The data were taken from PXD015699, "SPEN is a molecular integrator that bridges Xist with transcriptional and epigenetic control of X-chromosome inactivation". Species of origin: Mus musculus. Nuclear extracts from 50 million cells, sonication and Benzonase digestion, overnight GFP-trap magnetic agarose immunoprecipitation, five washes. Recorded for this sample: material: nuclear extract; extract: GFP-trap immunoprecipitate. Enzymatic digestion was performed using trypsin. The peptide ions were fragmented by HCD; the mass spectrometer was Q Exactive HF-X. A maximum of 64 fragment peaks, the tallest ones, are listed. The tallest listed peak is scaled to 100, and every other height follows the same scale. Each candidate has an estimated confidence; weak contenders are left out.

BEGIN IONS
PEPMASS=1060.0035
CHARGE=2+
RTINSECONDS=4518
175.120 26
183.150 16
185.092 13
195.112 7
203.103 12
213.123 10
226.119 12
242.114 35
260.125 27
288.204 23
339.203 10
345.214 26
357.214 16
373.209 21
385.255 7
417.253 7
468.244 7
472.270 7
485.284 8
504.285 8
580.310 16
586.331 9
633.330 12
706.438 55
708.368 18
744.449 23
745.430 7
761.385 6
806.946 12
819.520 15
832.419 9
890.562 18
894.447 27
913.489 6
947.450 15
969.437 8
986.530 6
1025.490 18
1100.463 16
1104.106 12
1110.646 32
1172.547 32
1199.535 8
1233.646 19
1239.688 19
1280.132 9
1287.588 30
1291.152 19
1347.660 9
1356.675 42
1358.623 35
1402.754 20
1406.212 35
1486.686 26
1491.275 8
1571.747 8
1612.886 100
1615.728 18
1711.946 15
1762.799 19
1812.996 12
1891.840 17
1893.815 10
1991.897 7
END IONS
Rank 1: KVEFEQADFMWQYELR
Reliability: very high
Lower-ranked matches: none found
PTMs: none; Calculated mass: 2117.9881 Da; Precursor mass error: +2.1 ppm; Matched intensity: 34%; Residues the ladder does not order: K1-V2
Interpreted peaks: y_1 +R = 175.12, y_2 +L = 288.20, y_3 +E = 417.25, y_4 +Y = 580.31, y_5 +Q = 708.37, y_6 +W = 894.45, y_7 +M = 1025.49, y_8 +F = 1172.55, y_9 +D = 1287.59, y_10 +A = 1358.62, y_11 +Q = 1486.69, y_12 +E = 1615.73, y_13 +F = 1762.80, y_14 +E = 1891.84, b_3 +KVE = 357.21, b_4 +F = 504.29, b_5 +E = 633.33, b_6 +Q = 761.39, b_7 +A = 832.42, b_8 +D = 947.45, b_3-H2O = 339.20